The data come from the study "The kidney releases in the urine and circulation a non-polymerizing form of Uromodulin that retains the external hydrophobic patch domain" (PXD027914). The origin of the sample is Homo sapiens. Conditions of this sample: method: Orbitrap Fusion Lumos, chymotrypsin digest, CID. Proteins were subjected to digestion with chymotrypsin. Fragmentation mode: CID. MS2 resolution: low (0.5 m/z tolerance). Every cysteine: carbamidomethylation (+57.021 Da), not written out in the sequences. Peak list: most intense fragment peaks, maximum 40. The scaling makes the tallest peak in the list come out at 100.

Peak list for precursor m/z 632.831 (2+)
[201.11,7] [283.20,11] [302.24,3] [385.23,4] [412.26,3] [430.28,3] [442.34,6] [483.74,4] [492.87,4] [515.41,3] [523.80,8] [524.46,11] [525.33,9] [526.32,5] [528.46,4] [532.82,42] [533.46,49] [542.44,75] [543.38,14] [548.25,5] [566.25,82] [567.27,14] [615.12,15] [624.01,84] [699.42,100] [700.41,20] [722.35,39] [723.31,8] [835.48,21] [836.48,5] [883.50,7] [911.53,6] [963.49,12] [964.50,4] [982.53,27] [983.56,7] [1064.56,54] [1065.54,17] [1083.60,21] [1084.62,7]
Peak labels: 201.11 is b2; 283.20 is y2; 302.24 is b3; 412.26 is b4-18; 430.28 is b4; 515.41 is a5; 523.80 is y9-18(2+); 532.82 is y9(2+); 542.44 is b10(2+); 543.38 is b5; 548.25 is y5-18; 566.25 is y5; 567.27 is y5+i; 624.01 is p-18(2+); 699.42 is b6; 700.41 is b6+i; 722.35 is y6; 723.31 is y6+i; 835.48 is y7; 836.48 is y7+i; 883.50 is a8; 911.53 is b8; 963.49 is y8; 982.53 is b9; 983.56 is b9+i; 1064.56 is y9; 1083.60 is b10; 1084.62 is b10+i
Likeliest peptide: TVTQLRPN(deam)ATY, 0.98
Molecular formula: C55H89N15O19
Observed mass: 1263.647 Da
Order not fixed by the main ion series: T1-V2, P7-N8